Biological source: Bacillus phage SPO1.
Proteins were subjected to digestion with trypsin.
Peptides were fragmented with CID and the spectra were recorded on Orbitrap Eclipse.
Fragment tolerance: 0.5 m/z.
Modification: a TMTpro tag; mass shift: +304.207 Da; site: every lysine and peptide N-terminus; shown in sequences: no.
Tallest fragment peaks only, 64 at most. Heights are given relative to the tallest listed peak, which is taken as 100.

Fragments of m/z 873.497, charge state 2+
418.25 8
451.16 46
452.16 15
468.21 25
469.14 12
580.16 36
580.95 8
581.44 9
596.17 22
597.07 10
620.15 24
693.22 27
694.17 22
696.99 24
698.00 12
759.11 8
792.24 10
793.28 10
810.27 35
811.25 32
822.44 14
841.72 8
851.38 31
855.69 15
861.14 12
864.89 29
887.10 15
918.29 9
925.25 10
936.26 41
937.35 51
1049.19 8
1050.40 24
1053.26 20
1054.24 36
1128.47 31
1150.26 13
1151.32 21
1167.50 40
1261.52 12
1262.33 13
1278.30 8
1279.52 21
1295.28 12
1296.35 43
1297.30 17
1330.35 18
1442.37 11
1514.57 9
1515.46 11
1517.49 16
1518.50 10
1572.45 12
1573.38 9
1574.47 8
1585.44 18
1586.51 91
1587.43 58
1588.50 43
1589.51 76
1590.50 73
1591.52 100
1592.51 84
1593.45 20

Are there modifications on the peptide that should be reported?
No, none to report.

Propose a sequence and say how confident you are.
YQTLGGEIEK (0.99)

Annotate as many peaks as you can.
y1 (451.16), y6 (936.26), y2 (580.16), b4 (810.27), y3 (693.22), b1 (468.21), b2 (596.17), b7 (1053.26), y1 M+1 (452.16), y4 (822.44), y9-NH3 (1261.52), b4-NH3 (793.28), b4-H2O (792.24), b2 M+1 (597.07), b9-NH3 (1278.30)

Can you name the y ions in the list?
y1, y2, y3, y4 and y6.

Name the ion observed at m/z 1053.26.
For m/z 1053.26, the assignment is b7: the first 7 residues (YQTLGGE), charge 1+.